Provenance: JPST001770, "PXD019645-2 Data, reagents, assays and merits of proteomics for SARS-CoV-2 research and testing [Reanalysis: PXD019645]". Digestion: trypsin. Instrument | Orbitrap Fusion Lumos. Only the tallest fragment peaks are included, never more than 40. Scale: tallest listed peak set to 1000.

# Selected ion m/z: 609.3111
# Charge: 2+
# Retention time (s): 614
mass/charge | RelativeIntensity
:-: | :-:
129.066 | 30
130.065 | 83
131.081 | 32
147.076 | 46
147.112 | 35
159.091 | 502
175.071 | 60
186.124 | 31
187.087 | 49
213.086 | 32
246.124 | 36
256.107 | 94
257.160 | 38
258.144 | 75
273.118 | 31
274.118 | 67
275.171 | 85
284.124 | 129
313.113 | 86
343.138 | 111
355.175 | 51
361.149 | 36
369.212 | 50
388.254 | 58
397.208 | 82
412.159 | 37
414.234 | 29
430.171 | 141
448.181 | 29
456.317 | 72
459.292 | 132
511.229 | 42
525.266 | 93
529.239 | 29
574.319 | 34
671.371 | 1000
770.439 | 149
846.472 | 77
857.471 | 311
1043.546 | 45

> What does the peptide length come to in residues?
Residues: 11.

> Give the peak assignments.
147.11 (y1) | 275.17 (y2) | 388.25 (y3) | 459.29 (y4) | 574.32 (y5) | 671.37 (y6) | 770.44 (y7) | 857.47 (y8) | 1043.55 (y9) | 175.07 (b2) | 361.15 (b3) | 448.18 (b4) | 257.16 (y2-H2O) | 258.14 (y2-NH3) | 343.14 (b3-H2O) | 430.17 (b4-H2O) | 529.24 (b5-H2O) | 147.08 (a2) | 213.09 (internal PD) | 246.12 (internal SW-CO) | 256.11 (internal SW-H2O) | 274.12 (internal SW) | 284.12 (internal PDA) | 397.21 (internal PDAL) | 525.27 (internal PDALQ) | 159.09 (Imm-W)

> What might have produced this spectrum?
SSWSVPDALQK, firm

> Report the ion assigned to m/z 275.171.
It is y2 at m/z 275.171: the last 2 residues (QK), charge 1+.